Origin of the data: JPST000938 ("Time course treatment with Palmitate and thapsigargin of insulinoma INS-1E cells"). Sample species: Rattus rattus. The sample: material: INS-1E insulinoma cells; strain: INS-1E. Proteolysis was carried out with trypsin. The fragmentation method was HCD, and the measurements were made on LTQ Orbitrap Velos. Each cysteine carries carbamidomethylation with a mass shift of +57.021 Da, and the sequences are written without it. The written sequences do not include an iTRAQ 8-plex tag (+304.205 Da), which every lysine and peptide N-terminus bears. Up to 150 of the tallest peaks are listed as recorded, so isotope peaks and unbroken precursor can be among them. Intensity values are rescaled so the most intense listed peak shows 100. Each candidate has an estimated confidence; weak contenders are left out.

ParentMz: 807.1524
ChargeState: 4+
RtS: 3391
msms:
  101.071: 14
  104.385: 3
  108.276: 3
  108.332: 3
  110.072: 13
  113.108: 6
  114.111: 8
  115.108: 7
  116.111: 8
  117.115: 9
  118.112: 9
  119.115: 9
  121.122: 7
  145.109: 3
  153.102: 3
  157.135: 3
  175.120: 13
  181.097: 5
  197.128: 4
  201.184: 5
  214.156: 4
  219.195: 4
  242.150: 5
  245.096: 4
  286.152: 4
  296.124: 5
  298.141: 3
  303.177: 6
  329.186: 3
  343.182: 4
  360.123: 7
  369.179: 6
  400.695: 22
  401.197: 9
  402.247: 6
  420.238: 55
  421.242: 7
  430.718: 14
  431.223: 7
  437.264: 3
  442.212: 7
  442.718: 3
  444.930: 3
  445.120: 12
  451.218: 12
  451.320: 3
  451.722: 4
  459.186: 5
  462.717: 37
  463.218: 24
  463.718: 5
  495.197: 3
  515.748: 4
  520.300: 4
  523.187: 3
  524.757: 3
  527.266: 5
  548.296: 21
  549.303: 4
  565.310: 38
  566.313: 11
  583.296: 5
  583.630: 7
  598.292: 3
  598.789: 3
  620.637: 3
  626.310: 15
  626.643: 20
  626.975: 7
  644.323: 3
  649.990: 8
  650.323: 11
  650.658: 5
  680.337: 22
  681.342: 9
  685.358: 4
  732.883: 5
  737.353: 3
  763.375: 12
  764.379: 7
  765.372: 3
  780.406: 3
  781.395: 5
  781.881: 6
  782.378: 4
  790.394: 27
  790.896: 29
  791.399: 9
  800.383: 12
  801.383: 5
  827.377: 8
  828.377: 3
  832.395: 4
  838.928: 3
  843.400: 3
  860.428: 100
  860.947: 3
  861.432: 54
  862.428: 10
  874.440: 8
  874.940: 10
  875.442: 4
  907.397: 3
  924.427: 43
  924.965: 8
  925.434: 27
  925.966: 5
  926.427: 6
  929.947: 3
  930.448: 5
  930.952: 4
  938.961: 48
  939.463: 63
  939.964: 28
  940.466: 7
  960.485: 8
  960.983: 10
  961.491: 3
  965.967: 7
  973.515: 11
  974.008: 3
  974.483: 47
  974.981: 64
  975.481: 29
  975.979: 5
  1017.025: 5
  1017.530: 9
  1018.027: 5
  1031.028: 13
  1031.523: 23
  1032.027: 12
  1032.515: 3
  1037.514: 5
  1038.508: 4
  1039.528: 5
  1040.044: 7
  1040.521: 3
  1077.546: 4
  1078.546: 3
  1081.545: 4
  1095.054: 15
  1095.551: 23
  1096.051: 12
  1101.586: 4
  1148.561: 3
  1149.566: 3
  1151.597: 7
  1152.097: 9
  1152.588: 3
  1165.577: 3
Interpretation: DQHDTFFLRDPAEALQLPM(ox)DYVQR
Certainty: firm
Mods: oxidation on M19
Chemical formula: C136[13C]7H217N38[15N]O44S
Mass error: -1.9 ppm
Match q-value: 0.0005
Peak assignments:
- y1, 175.120
- y2, 303.177
- y3, 402.247
- y4, 565.310
- y5, 680.337
- y6, 827.377
- y7, 924.427
- y7(2+), 462.717
- y8, 1037.514
- y9, 1165.577
- y9(2+), 583.296
- b1, 420.238
- b2, 548.296
- b3, 685.358
- b3(2+), 343.182
- b4, 800.383
- b4(2+), 400.695
- b5(2+), 451.218
- b6(2+), 524.757
- b7(2+), 598.292
- b9(2+), 732.883
- b10(2+), 790.394
- b10(3+), 527.266
- b11(2+), 838.928
- b12(2+), 874.440
- b13(2+), 938.961
- b13(3+), 626.310
- b14(2+), 974.483
- b14(3+), 649.990
- b15(2+), 1031.028
- b16(2+), 1095.054
- b17(2+), 1151.597
- y2-NH3, 286.152
- y6-CH4SO, 763.375
- y7-CH4SO, 860.428
- y7-NH3, 907.397
- y7-CH4SO(2+), 430.718
- y8-CH4SO, 973.515
- b5-H2O(2+), 442.212
- b6-H2O(2+), 515.748
- b10-H2O(2+), 781.395
- b10-NH3(2+), 781.881
- b13-H2O(2+), 929.947
- b13-NH3(2+), 930.448
- b14-NH3(2+), 965.967
- a2, 520.300
- int. LQ-CO, 214.156
- int. LQ, 242.150
- int. PM(ox), 245.096
- int. PAE, 298.141
- int. PM(ox)D, 360.123
- int. PAEA, 369.179
- int. PM(ox)DY, 523.187
- imm. Q, 101.071
- imm. H, 110.072
- reporter, 113.108
- reporter, 114.111
- reporter, 115.108
- reporter, 116.111
- reporter, 117.115
- reporter, 118.112
- reporter, 119.115
- reporter, 121.122
- b4(2+)+i, 401.197
- b1+i, 421.242
- y7-CH4SO(2+)+i, 431.223
- b5-H2O(2+)+i, 442.718
- b5(2+)+i, 451.722
- y7(2+)+i, 463.218
- y7(2+)+2i, 463.718
- b2+i, 549.303
- y4+i, 566.313
- b7(2+)+i, 598.789
- b13(3+)+i, 626.643
- b13(3+)+2i, 626.975
- b14(3+)+i, 650.323
- b14(3+)+2i, 650.658
- y5+i, 681.342
- y6-CH4SO+i, 764.379
- y6-CH4SO+2i, 765.372
- b10-NH3(2+)+i, 782.378
- b10(2+)+i, 790.896
- b10(2+)+2i, 791.399
- b4+i, 801.383
- y6+i, 828.377
- y7-CH4SO+i, 861.432
- y7-CH4SO+2i, 862.428
- b12(2+)+i, 874.940
- b12(2+)+2i, 875.442
- y7+i, 925.434
- y7+2i, 926.427
- b13-NH3(2+)+i, 930.952
- b13(2+)+i, 939.463
- b13(2+)+2i, 939.964
- b13(2+)+3i, 940.466
- b14(2+)+i, 974.981
- b14(2+)+2i, 975.481
- b14(2+)+3i, 975.979
- b15(2+)+i, 1031.523
- b15(2+)+2i, 1032.027
- b15(2+)+3i, 1032.515
- y8+i, 1038.508
- b16(2+)+i, 1095.551
- b16(2+)+2i, 1096.051
- b17(2+)+i, 1152.097
- b17(2+)+2i, 1152.588